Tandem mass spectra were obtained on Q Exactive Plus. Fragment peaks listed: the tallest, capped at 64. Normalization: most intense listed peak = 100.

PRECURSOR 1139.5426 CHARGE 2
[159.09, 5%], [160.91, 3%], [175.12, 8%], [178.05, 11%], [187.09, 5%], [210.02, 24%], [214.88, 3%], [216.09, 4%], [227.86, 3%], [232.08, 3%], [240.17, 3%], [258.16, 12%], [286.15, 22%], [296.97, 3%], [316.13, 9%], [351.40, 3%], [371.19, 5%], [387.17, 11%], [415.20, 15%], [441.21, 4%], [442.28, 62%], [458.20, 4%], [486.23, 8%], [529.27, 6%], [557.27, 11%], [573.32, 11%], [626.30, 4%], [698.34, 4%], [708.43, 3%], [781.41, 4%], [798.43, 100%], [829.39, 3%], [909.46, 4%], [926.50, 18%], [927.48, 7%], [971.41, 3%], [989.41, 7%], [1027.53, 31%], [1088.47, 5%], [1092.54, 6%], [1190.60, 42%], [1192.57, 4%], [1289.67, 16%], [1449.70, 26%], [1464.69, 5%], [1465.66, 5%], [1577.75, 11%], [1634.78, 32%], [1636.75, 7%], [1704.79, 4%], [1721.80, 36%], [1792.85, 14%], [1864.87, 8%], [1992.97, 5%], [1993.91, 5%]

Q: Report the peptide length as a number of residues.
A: The peptide is 20 residues long.

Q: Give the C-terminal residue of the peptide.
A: Arginine [R].

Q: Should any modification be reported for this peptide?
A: Yes, specifically carbamidomethylation on C9.

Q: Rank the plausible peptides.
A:
- VWEAASGQC[Carbamidomethyl]VYTQPQMPGLR: 0.99

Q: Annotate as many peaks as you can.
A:
| m/z | ion |
|---|---|
| 175.12 | y1 |
| 442.28 | y4 |
| 573.32 | y5 |
| 798.43 | y7 |
| 926.50 | y8 |
| 1027.53 | y9 |
| 1190.60 | y10 |
| 1289.67 | y11 |
| 1449.70 | y12 |
| 1634.78 | y14 |
| 1721.80 | y15 |
| 1792.85 | y16 |
| 286.15 | b2 |
| 415.20 | b3 |
| 486.23 | b4 |
| 557.27 | b5 |
| 829.39 | b8 |
| 989.41 | b9 |
| 1088.47 | b10 |
| 781.41 | y7-17 |
| 909.46 | y8-17 |
| 1704.79 | y15-17 |
| 626.30 | b6-18 |
| 971.41 | b9-18 |
| 258.16 | a2 |
| 529.27 | a5 |
| 316.13 | int. WE |
| 387.17 | int. WEA |
| 458.20 | int. WEAA |
| 159.09 | immonium W |